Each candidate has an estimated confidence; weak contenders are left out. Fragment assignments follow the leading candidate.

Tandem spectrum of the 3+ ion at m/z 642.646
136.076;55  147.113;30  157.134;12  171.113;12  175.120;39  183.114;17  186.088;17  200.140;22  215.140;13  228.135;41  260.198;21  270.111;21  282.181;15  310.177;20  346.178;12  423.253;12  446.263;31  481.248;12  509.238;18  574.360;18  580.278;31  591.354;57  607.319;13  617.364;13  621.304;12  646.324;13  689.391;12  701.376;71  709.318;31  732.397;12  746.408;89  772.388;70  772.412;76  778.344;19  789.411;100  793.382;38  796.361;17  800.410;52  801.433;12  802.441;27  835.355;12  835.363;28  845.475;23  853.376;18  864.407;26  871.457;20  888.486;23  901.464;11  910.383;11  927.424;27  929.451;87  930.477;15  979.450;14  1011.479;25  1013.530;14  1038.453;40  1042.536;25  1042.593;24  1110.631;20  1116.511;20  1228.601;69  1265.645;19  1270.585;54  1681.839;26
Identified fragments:
147.113 y1
260.198 y2
446.263 y4
617.364 y5
732.397 y6
789.411 y7
888.486 y8
864.407 y16(2+)
346.178 b3
509.238 b4
580.278 b5
709.318 b6
796.361 b7
853.376 b8
910.383 b9
1038.453 b10
772.388 y7-NH3
871.457 y8-NH3
778.344 b7-H2O
835.363 b8-H2O
171.113 a2
481.248 a4
136.076 imm. Y
Candidate sequences:
- TPFYAESGGQVGDK[Carbamyl]GELK: 0.90
Mods: carbamylation on K14
Formula: C84H128N22O30
Bonds covered: 15 of 17
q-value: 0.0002
Protein match: Alanine--tRNA ligase (alaS, A0A7H8UDQ4)
Position in protein: 496-513
Protein's organism: Enterobacter cloacae
Order not fixed by the main ion series: T1-P2, G15-E16

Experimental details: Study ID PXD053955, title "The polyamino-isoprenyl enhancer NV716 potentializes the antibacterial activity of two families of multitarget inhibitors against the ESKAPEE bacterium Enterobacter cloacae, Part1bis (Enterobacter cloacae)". Sample organism: Enterobacter cloacae. Conditions of this sample: strain: ATCC 23355; material: cell lysate; extract: streptavidin enrichment of click-labelled proteins. The sample was digested using trypsin. The peptides were measured on Q Exactive Plus. Where isotope peaks gave a fragment's charge, it was converted to its singly charged m/z.